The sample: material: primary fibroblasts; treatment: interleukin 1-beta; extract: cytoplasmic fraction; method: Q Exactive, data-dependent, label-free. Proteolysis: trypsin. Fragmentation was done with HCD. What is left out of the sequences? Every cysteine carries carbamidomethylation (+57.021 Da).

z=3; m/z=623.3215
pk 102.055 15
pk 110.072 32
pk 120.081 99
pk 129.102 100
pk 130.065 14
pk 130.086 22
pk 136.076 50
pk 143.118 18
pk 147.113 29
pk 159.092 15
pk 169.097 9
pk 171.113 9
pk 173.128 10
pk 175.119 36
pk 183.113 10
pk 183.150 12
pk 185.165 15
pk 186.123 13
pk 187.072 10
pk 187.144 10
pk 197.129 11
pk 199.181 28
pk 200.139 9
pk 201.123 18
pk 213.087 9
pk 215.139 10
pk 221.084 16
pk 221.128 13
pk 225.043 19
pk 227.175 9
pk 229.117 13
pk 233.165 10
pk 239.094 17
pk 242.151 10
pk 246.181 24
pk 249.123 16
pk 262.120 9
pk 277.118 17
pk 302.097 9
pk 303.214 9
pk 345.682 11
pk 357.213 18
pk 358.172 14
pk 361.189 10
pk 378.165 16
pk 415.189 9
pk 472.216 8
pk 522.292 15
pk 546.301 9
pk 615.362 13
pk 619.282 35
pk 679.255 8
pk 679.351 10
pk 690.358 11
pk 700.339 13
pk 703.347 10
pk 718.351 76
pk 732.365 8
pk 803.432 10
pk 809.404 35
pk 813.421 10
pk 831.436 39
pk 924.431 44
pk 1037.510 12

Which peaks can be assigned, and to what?
- y1, 147.113
- y2, 246.181
- y4, 522.292
- y7, 809.404
- y8, 924.431
- y9, 1037.510
- b4, 358.172
- b6, 472.216
- b7, 619.282
- b8, 718.351
- b9, 831.436
- y1-H2O, 129.102
- y1-NH3, 130.086
- y3-H2O, 357.213
- y12-NH3 2+, 690.358
- b8-H2O, 700.339
- b9-H2O, 813.421
- internal GK, 186.123
- internal GE, 187.072
- internal LL-CO, 199.181
- internal LD-CO, 201.123
- internal TF-CO, 221.128
- internal LL, 227.175
- internal LD, 229.117
- internal TF, 249.123
- internal GGF, 262.120
- internal FE, 277.118
- internal DGE, 302.097
- internal GGFV, 361.189
- internal ETF, 378.165
- Imm-E, 102.055
- Imm-F, 120.081

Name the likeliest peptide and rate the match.
GN[Deamidated]GKGGFVLLDGETFEVK, probability 0.99

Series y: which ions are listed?
y1, y2, y4, y7, y8 and y9.

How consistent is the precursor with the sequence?
The mass error is +3.4 ppm, as the calculated m/z is 623.3194.

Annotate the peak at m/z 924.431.
The identity of the m/z 924.431 peak is y8: the last 8 residues (DGETFEVK), charge 1+.

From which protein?
Methanethiol oxidase (SELENBP1, Q13228), residues 157 to 174.